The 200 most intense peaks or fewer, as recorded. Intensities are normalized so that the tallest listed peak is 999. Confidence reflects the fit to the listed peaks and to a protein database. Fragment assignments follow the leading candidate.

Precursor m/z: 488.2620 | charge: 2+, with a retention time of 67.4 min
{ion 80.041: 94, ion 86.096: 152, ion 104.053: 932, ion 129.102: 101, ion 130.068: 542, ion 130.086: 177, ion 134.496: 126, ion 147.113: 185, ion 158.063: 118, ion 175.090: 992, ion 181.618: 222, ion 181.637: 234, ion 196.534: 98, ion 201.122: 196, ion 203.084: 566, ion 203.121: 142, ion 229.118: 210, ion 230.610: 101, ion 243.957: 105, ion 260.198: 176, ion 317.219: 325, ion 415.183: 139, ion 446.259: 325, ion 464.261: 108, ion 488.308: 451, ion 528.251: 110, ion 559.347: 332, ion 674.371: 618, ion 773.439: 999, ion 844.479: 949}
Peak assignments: y7 at 773.439; a2 at 175.090; y8 at 844.479; immonium M at 104.053; y6 at 674.371; b2 at 203.084; y5 at 559.347; y3 at 317.219; y4 at 446.259; internal-DI at 229.118; internal-DI-CO at 201.122; y1 at 147.113; y1-NH3 at 130.086; y2 at 260.198; immonium L/I at 86.096; internal-DIEG at 415.183; y1-H2O at 129.102
Candidate: MAVDIEGLK (confidence 0.99)
Calculated monoisotopic mass: 974.5107 Da
Mass error: -1.3 ppm
Matched intensity: 75%
Bond coverage: 8 of 8
Stretches of unproven order: none

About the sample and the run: Sample source (organism): Arabidopsis thaliana. Conditions of this sample: genotype: DCS1 overexpression (YFP tag); treatment: immunoprecipitation bait DCS1 (YFP tag). Proteolysis: trypsin. Spectra were recorded on Orbitrap Fusion using HCD fragmentation.